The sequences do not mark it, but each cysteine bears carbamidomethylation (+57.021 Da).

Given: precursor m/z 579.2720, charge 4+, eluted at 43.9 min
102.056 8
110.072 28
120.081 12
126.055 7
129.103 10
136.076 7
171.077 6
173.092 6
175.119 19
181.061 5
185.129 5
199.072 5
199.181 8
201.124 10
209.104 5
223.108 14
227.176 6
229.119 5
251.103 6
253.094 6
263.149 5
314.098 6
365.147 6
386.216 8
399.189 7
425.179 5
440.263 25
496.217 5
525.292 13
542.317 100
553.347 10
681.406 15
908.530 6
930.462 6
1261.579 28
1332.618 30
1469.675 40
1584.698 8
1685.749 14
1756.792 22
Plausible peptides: {"ESDLIATDHAAMECIDPNRR": "very likely"}
PTMs: only the fixed ones; Molecular formula: C93H152N30O35S2; Calculated monoisotopic mass: 2313.0478 Da; Precursor error: +4.8 ppm; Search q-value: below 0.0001; Source protein: Urocanate hydratase (hutU, A0A0B7GRK8); Order not shown by the fragments: E1-I5, A11-E13, C14-D16, P17-R19
Annotation:
a1+ 102.056
immonium H 110.072
internal AT 173.092
y1+ 175.119
internal IA 185.129
b2-H2O+ 199.072
internal LI-CO 199.181
internal DL-CO 201.124
internal HA 209.104
internal LI 227.176
internal DL 229.119
internal DH 253.094
y4-NH3++ 263.149
b3-H2O+ 314.098
internal ATDH 425.179
y4-NH3+ 525.292
y4+ 542.317
y7+ 930.462
y10+ 1261.579
y11+ 1332.618
y12+ 1469.675
y13+ 1584.698
y14+ 1685.749
y15+ 1756.792
Further peaks fit a co-eluting peptide: SYNIQLPPAR, charge 2, m/z 579.82; its peaks: b2+ 251.103, b3+ 365.147, y4+ 440.263, y5+ 553.347, y6+ 681.406, y8+ 908.530

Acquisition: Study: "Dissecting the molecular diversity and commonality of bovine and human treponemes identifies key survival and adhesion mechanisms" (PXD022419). The sample: material: cell pellet. The proteins underwent trypsin digestion. Acquisition instrument: Q Exactive.